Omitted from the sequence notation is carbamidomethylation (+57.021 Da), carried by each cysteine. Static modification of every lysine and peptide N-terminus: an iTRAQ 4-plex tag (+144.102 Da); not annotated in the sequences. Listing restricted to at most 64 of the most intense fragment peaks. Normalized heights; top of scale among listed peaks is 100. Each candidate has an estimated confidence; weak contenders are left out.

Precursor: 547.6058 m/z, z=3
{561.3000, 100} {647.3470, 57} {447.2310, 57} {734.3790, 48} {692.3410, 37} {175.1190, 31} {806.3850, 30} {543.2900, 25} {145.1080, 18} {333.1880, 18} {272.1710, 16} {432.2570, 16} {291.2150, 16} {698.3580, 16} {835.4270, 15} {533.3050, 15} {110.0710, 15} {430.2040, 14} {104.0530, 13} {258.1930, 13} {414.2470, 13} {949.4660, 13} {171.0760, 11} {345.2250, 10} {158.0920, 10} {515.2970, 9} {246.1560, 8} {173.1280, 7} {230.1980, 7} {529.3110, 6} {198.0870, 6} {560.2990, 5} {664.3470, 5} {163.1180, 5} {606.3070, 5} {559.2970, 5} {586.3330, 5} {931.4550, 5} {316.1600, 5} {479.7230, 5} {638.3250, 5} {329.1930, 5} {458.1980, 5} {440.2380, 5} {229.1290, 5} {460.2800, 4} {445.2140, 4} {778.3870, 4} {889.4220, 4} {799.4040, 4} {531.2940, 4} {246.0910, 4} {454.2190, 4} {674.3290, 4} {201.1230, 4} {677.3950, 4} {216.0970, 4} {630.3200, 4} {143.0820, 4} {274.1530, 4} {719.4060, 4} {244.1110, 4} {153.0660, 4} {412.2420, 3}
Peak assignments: y1+ at 175.12 | y2+ at 246.16 | y3+ at 333.19 | y4+ at 447.23 | y6+ at 647.35 | y7+ at 734.38 | y8+ at 835.43 | y9+ at 949.47 | b1+ at 258.19 | b2+ at 345.23 | b3+ at 432.26 | b4+ at 561.30 | b5+ at 692.34 | b6+ at 806.39 | y1-NH3+ at 158.09 | y2-NH3+ at 229.13 | y3-NH3+ at 316.16 | y4-NH3+ at 430.20 | y6-NH3+ at 630.32 | y9-H2O+ at 931.46 | b3-H2O+ at 414.25 | b4-H2O+ at 543.29 | b5-H2O+ at 674.33 | b7-H2O+ at 889.42 | a1+ at 230.20 | a4+ at 533.31 | a5+ at 664.35 | a6+ at 778.39 | internal TV-CO at 173.13 | internal NT-H2O at 198.09 | internal TV at 201.12 | internal NT at 216.10 | internal MN at 246.09 | immonium M at 104.05 | cleaved tag at 145.11
Possible peptides:
#1 LSSEMNTSTVNSAR (prob. 99%)
Calculated monoisotopic mass: 1639.7957 Da; Share of listed intensity explained: 77%; Protein: Lamin-B1 (Lmnb1, P14733); Organism: Mus musculus; Order not fixed by the main ion series: T9-V10

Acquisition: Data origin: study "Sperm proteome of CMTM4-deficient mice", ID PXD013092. The sample originates from Mus musculus. The sample: material: sperm; itraq mix: Cmtm4 knockout and wild type. Proteins were digested with trypsin. Source instrument: Q Exactive.